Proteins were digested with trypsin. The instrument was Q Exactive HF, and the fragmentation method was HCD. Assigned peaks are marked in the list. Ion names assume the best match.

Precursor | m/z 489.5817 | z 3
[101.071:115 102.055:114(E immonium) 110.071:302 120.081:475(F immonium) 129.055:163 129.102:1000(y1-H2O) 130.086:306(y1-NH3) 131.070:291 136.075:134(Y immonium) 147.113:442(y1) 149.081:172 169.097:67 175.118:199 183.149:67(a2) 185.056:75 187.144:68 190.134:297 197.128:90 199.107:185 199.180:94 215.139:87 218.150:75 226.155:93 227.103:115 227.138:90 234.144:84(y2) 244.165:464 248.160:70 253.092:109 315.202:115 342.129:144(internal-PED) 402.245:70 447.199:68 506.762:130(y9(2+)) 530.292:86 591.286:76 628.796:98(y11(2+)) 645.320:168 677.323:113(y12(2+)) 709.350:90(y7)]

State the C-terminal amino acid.
K, lysine.

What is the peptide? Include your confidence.
LPEDFRPYTGGSK, probability 0.99

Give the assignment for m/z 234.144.
The peak at m/z 234.144 is assigned to y2, which represents the last 2 residues (SK), charge 1+.

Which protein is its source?
Centrosomal protein of 152 kDa (Cep152, A2AUM9), residues 134 to 146.